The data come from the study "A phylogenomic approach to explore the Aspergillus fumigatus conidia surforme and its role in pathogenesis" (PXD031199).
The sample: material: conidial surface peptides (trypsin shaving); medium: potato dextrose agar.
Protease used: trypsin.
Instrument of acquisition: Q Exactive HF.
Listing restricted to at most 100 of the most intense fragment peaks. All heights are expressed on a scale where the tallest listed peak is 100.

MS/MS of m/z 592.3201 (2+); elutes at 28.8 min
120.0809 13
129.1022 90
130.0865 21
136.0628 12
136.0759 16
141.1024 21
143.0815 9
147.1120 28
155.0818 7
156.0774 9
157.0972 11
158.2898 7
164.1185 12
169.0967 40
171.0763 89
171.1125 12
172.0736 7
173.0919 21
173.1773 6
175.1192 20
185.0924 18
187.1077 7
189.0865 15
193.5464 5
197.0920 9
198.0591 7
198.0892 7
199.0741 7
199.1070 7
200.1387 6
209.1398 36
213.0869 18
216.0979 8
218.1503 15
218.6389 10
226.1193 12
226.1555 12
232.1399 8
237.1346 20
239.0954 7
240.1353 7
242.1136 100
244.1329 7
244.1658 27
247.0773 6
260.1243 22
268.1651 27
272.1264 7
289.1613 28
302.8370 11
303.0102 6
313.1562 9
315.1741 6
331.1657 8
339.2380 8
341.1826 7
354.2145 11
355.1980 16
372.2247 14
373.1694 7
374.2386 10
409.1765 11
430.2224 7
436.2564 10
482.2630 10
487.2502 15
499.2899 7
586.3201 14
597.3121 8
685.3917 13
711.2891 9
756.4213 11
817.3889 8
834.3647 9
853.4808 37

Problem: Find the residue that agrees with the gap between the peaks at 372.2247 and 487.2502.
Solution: Spacing 115.0255 -> aspartate (D), residue mass 115.0269.

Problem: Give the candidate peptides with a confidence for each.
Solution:
- STAAPAVVDQPK (confident)

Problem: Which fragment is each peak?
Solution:
  147.1120 y1+
  244.1658 y2+
  372.2247 y3+
  487.2502 y4+
  586.3201 y5+
  685.3917 y6+
  756.4213 y7+
  853.4808 y8+
  189.0865 b2+
  260.1243 b3+
  331.1657 b4+
  129.1022 y1-H2O+
  130.0865 y1-NH3+
  226.1555 y2-H2O+
  354.2145 y3-H2O+
  355.1980 y3-NH3+
  171.0763 b2-H2O+
  242.1136 b3-H2O+
  313.1562 b4-H2O+
  240.1353 AAP internal
  268.1651 PAV internal
  341.1826 TAAP internal
  482.2630 PAVVD internal

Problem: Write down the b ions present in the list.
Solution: b2, b3 and b4.